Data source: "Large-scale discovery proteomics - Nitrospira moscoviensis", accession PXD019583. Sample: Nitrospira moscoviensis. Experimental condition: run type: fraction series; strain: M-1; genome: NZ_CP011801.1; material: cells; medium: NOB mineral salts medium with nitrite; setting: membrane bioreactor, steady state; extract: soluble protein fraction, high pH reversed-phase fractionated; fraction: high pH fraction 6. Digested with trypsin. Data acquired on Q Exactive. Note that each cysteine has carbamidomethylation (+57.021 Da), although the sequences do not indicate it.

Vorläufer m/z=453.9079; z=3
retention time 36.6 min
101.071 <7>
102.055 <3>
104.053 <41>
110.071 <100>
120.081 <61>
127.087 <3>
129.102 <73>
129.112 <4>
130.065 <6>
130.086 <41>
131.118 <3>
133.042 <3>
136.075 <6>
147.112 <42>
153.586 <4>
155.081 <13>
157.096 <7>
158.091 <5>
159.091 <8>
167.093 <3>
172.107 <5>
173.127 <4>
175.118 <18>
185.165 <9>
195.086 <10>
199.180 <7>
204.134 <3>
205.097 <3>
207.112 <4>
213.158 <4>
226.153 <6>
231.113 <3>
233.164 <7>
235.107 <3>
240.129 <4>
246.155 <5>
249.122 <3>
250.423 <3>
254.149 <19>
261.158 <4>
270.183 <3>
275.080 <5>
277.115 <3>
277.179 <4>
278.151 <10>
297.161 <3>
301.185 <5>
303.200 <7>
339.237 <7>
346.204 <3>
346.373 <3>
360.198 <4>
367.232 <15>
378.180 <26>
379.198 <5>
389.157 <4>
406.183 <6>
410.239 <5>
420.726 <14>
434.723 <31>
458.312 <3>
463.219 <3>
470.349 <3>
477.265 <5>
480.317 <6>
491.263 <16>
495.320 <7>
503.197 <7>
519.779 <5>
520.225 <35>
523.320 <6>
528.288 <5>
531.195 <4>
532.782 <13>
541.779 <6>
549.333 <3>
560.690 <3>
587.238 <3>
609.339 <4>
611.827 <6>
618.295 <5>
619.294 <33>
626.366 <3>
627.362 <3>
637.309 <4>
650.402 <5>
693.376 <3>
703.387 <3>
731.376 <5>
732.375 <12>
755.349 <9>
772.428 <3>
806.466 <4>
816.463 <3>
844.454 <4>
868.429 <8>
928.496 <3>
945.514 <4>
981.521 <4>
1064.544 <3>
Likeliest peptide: HGAGRFEIITMK
Chance of being right: 99%
PTMs: none | Theoretical neutral mass: 1358.7129 Da | Matched intensity: 53% | Bond coverage: 8 of 11 | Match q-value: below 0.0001 | Protein's organism: Nitrospira moscoviensis | Order taken from the database: A3-R5, F6-E7
Interpreted peaks:
imm. E 102.055
imm. M 104.053
imm. H 110.071
imm. F 120.081
y1-H2O 129.102
imm. R 129.112
y1-NH3 130.086
y1 147.112
a2 167.093
b2 195.086
b5^2 240.129
internal FE-CO 249.122
internal FE 277.115
y2 278.151
b7^2 378.180
y3 379.198
b8^2 434.723
b9^2 491.263
b10-H2O^2 532.782
b10^2 541.779
y11^2 611.827
b7 755.349
b8 868.429
b9 981.521
b10-H2O 1064.544
Another precursor seems to contribute: MKPGVLIVNCAR/3 at m/z 453.25, with y1 175.118, y2 246.155, y3 406.183, y4 520.225, y5 619.294, b6 626.366, y6 732.375